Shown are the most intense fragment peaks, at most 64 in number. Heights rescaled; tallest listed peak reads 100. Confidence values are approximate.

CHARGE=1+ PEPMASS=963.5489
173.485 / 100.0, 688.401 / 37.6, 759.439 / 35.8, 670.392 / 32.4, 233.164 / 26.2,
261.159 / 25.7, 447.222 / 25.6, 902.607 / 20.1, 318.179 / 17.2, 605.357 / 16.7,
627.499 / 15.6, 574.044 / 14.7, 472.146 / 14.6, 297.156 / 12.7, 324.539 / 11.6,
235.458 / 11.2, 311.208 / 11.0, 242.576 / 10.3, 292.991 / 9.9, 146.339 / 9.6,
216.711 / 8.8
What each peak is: b2 +FL at 261.16, b3 +G at 318.18, b4 +E at 447.22, b6 +KI at 688.40, b7 +A at 759.44, b6-H2O at 670.39, a2 at 233.16
ID: FLGEKIASV
Probability correct: 0.99
Alternative assignments: none
PTMs: none
Theoretical neutral mass: 962.5437 Da
Precursor mass error: -2.1 ppm
Intensity explained: 43%
Bonds covered: 5 of 8
Protein: Protein FAM177A1 (FAM177A1, Q8N128)

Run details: The sample under study is from Homo sapiens. Enzyme field: none; sample not digested. Data were collected on Orbitrap Fusion.